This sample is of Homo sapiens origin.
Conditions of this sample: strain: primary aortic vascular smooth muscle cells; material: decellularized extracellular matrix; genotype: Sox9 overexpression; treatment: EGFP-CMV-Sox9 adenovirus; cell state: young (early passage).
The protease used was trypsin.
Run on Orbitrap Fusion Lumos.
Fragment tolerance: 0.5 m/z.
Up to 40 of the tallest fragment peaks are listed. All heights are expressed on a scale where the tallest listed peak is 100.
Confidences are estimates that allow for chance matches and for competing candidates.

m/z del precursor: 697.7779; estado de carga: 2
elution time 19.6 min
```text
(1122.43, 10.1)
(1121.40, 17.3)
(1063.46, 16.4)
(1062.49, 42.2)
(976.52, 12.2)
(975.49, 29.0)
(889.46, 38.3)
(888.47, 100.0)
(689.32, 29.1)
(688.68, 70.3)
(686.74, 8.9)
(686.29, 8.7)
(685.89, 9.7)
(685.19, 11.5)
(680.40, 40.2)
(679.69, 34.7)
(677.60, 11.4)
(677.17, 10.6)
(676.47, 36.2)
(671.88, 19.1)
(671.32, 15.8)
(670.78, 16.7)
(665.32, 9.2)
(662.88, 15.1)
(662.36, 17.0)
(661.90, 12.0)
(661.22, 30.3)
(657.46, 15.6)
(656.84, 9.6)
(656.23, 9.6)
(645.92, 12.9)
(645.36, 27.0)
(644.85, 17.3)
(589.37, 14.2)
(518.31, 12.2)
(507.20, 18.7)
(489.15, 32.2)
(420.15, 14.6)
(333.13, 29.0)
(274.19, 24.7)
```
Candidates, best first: {"[+57.0215]-C[+57.0215]DSSPDSAEDVR": 0.55, "C[+57.0215]D[+57.0215]SSPDSAEDVR": 0.35}
Positional isomers that this scan does not fully resolve.
Measured neutral mass: 1393.541 Da
Peak assignments (first sequence):
```text
(1122.43, 10.1) b10 M+1
(1121.40, 17.3) b10
(1063.46, 16.4) y10 M+1
(1062.49, 42.2) y10
(976.52, 12.2) y9 M+1
(975.49, 29.0) y9
(889.46, 38.3) y8 M+1
(888.47, 100.0) y8
(689.32, 29.1) ?
(688.68, 70.3) p-H2O 2+
(686.74, 8.9) ?
(686.29, 8.7) ?
(685.89, 9.7) ?
(685.19, 11.5) ?
(680.40, 40.2) ?
(679.69, 34.7) ?
(677.60, 11.4) ?
(677.17, 10.6) ?
(676.47, 36.2) y6
(671.88, 19.1) ?
(671.32, 15.8) ?
(670.78, 16.7) ?
(665.32, 9.2) ?
(662.88, 15.1) ?
(662.36, 17.0) ?
(661.90, 12.0) ?
(661.22, 30.3) ?
(657.46, 15.6) ?
(656.84, 9.6) ?
(656.23, 9.6) ?
(645.92, 12.9) ?
(645.36, 27.0) ?
(644.85, 17.3) ?
(589.37, 14.2) y5
(518.31, 12.2) y4
(507.20, 18.7) b4
(489.15, 32.2) b4-H2O
(420.15, 14.6) b3
(333.13, 29.0) b2
(274.19, 24.7) y2
```